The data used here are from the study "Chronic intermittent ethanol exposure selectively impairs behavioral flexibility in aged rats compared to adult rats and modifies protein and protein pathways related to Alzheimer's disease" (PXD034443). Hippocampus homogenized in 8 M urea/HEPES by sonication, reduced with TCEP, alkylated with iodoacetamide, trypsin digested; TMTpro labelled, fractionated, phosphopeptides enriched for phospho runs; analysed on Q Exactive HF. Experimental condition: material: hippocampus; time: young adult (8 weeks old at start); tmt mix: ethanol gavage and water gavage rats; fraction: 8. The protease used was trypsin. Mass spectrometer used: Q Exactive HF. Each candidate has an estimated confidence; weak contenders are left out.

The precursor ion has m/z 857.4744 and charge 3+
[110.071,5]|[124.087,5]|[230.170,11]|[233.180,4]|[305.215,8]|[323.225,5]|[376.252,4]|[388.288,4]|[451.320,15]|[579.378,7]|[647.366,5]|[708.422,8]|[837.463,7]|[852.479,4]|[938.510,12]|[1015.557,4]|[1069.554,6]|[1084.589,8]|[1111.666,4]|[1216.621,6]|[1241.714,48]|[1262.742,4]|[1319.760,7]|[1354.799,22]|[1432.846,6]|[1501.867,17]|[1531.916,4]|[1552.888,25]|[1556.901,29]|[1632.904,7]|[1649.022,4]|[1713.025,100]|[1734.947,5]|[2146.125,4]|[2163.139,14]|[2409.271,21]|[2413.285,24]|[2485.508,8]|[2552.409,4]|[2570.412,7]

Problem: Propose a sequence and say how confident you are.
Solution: [TMTpro]-K[TMTpro]FGGQDIFMTEEQK[TMTpro]
ID confidence: confident, 99%

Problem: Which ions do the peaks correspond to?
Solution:
451.320  y1
579.378  y2
708.422  y3
837.463  y4
938.510  y5
1069.554  y6
1216.621  y7
1241.714  b6
1354.799  b7
1501.867  b8
1632.904  b9
2570.412  parent
305.215  whole tag

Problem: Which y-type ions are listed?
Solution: y1, y2, y3, y4, y5, y6 and y7.

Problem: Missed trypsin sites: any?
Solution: Uncut after K1; total 1.

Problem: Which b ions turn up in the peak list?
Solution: b6, b7, b8 and b9.

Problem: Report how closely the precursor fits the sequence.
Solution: The error is -0.7 ppm relative to the theoretical m/z of 857.4750.